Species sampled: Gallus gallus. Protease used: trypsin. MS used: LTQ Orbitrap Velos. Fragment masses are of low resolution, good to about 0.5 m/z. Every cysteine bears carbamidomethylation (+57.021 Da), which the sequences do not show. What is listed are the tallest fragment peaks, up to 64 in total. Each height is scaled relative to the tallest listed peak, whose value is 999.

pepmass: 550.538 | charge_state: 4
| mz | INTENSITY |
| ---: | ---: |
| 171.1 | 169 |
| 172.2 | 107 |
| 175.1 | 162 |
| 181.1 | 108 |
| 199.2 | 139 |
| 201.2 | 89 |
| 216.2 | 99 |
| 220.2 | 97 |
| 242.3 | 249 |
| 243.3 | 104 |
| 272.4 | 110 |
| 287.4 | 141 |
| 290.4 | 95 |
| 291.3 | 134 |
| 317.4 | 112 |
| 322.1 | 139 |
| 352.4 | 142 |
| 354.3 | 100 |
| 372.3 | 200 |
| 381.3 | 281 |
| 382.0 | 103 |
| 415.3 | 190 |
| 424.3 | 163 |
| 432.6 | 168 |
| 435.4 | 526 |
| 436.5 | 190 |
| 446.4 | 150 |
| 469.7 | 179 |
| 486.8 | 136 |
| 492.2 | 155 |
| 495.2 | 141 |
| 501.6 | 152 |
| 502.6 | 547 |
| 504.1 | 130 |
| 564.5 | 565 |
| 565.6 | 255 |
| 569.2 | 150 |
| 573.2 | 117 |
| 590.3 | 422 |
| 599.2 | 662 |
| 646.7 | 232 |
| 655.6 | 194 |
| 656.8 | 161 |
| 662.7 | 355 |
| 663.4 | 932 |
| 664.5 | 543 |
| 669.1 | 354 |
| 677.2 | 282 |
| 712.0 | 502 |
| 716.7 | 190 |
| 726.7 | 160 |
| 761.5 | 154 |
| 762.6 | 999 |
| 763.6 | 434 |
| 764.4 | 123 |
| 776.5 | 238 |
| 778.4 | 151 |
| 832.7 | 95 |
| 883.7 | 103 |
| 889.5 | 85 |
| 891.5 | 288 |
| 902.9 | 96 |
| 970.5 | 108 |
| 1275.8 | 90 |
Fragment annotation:
175.1: y1
199.2: b2-NH3
216.2: b2
322.1: y2
382.0: y6^2
424.3: b4
435.4: y3
436.5: y3 iso1
495.2: b5
502.6: y8^2
564.5: y4
565.6: y4 iso1
569.2: y14^3
599.2: b11^2
655.6: b12^2
663.4: y5
677.2: y11^2
762.6: y6
763.6: y6 iso1
Putative peptide: NTHAATHNAYDLKVVEIFR
Est. probability: 0.99
PTMs: none
Elemental formula: C98H151N29O29
Theoretical neutral mass: 2198.1232 Da
Explained intensity: 45%
Bond coverage: 12 of 18
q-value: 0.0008
Stretches of unproven order: N1-T2, H3-A4, T6-N8, A9-D11